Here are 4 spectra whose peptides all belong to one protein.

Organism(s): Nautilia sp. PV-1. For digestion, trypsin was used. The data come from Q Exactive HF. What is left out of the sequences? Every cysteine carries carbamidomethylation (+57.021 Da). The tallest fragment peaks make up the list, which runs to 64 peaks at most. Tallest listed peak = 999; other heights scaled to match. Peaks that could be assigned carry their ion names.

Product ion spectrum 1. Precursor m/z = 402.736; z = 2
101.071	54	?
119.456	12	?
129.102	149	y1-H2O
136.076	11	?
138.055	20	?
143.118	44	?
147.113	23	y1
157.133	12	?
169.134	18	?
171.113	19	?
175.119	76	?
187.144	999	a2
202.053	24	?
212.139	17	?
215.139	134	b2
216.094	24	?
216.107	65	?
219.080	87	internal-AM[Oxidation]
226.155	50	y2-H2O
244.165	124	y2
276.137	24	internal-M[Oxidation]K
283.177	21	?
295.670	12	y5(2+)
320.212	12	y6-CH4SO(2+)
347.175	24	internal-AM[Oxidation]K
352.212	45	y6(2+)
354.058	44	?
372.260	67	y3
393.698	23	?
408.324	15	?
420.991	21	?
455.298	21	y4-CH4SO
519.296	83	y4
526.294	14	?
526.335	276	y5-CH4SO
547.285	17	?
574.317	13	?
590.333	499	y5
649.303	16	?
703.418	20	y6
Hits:
  TLAM[Oxidation]KPK 99%

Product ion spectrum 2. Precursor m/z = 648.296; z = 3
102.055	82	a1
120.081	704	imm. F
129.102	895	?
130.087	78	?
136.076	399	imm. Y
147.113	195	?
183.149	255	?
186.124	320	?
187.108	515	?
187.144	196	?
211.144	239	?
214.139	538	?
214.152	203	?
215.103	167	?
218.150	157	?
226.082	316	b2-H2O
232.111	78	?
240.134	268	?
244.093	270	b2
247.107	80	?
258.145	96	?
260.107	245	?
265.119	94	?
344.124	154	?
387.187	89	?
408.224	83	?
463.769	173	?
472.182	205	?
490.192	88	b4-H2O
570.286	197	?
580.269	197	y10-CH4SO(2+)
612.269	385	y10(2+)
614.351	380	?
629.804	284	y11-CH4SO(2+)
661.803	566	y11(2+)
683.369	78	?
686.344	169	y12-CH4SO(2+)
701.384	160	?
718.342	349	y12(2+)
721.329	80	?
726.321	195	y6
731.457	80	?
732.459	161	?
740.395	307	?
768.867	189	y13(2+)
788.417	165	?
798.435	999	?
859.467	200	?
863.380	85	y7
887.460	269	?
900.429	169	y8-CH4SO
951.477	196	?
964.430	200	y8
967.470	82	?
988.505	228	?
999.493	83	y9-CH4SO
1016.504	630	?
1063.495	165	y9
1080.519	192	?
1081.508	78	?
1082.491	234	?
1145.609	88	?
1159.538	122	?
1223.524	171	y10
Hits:
  ENYTIVCVTHEM[Oxidation]GFAR 99%

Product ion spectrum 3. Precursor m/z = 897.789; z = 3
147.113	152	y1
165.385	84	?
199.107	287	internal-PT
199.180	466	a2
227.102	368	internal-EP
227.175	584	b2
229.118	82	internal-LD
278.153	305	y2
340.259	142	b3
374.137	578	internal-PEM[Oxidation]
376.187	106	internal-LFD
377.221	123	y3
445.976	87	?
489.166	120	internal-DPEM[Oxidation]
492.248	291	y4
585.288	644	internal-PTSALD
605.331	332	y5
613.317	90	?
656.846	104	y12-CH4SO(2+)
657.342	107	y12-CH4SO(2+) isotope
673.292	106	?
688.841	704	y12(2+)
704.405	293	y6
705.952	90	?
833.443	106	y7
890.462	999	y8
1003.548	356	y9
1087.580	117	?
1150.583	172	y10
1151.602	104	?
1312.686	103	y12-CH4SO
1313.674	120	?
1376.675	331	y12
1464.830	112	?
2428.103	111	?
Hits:
  IILFDEPTSALDPEM[Oxidation]IGEVLDVMK 99%

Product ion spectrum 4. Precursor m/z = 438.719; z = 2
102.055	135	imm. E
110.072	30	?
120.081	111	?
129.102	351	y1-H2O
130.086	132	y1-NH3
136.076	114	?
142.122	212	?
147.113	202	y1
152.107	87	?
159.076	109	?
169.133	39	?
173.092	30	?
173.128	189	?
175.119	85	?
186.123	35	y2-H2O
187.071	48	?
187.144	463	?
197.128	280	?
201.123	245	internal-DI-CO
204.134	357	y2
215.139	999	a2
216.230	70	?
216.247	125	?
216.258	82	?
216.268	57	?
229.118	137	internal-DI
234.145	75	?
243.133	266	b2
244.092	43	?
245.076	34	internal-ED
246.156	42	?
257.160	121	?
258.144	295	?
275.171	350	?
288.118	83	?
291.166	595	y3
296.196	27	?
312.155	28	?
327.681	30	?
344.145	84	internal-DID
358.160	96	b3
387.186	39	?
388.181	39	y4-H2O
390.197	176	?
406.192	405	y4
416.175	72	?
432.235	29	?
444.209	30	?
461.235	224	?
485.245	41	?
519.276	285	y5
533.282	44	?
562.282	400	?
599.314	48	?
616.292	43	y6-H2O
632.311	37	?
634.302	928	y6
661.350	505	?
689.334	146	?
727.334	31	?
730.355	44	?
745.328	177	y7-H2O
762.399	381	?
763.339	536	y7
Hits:
  LEDIDSGK 99%

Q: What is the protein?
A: Probable ABC transporter ATP-binding protein PEB1C (NAMH_0585, B9L8P3, Nautilia profundicola).

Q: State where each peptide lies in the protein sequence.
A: LEDIDSGK (53-60), TLAMKPK (153-159), IILFDEPTSALDPEMIGEVLDVMK (160-183), ENYTIVCVTHEMGFAR (188-203).

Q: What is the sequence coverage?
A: Out of 245 residues, 55; that is 22%.